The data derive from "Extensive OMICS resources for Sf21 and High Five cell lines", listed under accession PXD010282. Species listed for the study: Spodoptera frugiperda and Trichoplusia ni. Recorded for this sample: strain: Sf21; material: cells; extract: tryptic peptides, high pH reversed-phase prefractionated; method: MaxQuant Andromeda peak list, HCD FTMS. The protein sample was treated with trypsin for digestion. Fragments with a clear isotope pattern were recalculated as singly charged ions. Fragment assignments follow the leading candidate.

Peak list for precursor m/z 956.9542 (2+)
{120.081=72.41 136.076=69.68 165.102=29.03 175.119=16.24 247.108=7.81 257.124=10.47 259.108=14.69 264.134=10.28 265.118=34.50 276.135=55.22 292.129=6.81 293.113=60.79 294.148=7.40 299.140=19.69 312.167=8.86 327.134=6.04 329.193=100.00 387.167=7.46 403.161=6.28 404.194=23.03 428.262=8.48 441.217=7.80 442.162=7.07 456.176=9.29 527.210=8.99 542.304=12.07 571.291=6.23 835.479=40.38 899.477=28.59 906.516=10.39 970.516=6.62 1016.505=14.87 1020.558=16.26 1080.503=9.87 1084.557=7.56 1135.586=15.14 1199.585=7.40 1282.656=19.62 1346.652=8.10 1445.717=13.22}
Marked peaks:
175.119	y1
329.193	y3
428.262	y4
542.304	y5
899.477	y8
970.516	y9
1084.557	y10
1199.585	y11
1346.652	y12
276.135	b2
404.194	b3
312.167	y3-17
835.479	y8-64
906.516	y9-64
1020.558	y10-64
1135.586	y11-64
1282.656	y12-64
1445.717	y13-64
259.108	b2-17
387.167	b3-17
257.124	internal QQ
264.134	internal QY-28
292.129	internal QY
571.291	internal PLM[Oxidation]NV
120.081	imm. F
136.076	imm. Y
Suggested sequence: FQQYFDNAPLM[Oxidation]NVPGR
Match probability: 99%
Formula: C86H125N23O25S | Intensity explained: 72% | Bonds covered: 11 of 15 | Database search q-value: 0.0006 | Neutral mass: 1911.894 Da | Order not shown by the fragments: F1-Q2, P9-M11, P14-G15